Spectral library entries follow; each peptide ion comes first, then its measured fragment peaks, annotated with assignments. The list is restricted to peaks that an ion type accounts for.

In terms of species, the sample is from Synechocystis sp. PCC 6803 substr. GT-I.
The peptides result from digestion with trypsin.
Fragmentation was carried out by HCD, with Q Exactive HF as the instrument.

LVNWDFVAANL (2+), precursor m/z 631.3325
<pre>
	87.056	63 N immonium
	120.081	100 F immonium
	132.102	51 y1
	185.165	84 a2
	213.160	49 b2
	228.134	22 y2-H2O
	229.118	85 y2-NH3
	246.145	91 y2
	257.125	28 internal AAN
	300.156	21 y3-NH3
	327.202	49 b3
	416.157	45 internal NWD
	449.182	18 internal WDF
	563.224	20 internal NWDF
	628.309	19 b5
	758.354	18 b6-NH3
	775.378	54 b6
	874.446	34 b7
</pre>
Confidence in the match: 99%

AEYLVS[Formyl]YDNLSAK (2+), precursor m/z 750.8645
<pre>
	129.102	6 y1-H2O
	130.086	4 y1-NH3
	136.076	100 Y immonium
	147.113	10 y1
	173.092	23 a2
	185.165	5 internal LV-CO
	201.087	62 b2
	201.123	6 y2-NH3
	213.161	3 internal LV
	218.150	5 y2
	249.160	33 internal YL-CO
	277.155	22 internal YL
	293.113	4 internal EY
	305.182	18 y3
	364.150	78 b3
	376.223	2 internal YLV
	418.265	4 y4
	449.240	7 a4
	463.218	3 y8 2+
	477.235	15 b4
	532.310	14 y5
	647.335	9 y6
	810.402	10 y7
	907.416	13 y8-H2O
	925.426	65 y8
	1024.495	68 y9
	1137.580	23 y10
	1300.649	10 y11
</pre>
Confidence in the match: 90%